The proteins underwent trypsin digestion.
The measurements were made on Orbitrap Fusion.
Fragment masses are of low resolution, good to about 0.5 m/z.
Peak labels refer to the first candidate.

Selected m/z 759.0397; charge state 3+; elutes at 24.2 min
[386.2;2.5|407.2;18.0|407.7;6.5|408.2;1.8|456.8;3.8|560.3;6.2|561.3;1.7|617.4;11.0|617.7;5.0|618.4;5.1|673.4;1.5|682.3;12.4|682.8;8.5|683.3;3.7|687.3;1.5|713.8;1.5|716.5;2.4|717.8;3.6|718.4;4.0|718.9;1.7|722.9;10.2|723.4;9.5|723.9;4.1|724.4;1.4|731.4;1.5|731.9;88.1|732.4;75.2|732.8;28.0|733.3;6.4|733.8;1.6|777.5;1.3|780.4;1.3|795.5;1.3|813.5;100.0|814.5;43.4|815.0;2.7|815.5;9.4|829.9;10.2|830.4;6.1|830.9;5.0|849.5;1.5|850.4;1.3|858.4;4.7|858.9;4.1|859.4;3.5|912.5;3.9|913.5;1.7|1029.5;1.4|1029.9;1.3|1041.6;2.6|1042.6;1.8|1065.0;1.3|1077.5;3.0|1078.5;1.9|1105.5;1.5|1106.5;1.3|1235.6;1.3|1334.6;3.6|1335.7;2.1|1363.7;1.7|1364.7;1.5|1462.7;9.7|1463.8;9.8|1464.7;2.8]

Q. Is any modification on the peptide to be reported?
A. Modifications to report: none.

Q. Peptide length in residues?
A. 23 amino acid residues.

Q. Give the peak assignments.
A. y9 at 813.5, y9^2 at 407.2, b13^2 at 682.3, y7 at 617.4, b16^2 at 829.9, b14 M+1 at 1463.8, b14 at 1462.7, y6 at 560.3, b12^2 at 617.7, b17^2 at 858.4, y10 at 912.5, y10^2 at 456.8, y11 at 1041.6, b4 at 386.2, y8 at 716.5, y11 M+1 at 1042.6, y10 M+1 at 913.5, y6 M+1 at 561.3, b11 at 1105.5

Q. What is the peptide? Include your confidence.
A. KADAPTETSGFEEVPVGPSGTAK, very high, 99%

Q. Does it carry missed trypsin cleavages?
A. 1, located after K1.

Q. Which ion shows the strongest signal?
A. At m/z 813.5 the ion is y9, which denotes the last 9 residues (PVGPSGTAK), charge 1+.

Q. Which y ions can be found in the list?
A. y6, y7, y8, y9, y10 and y11.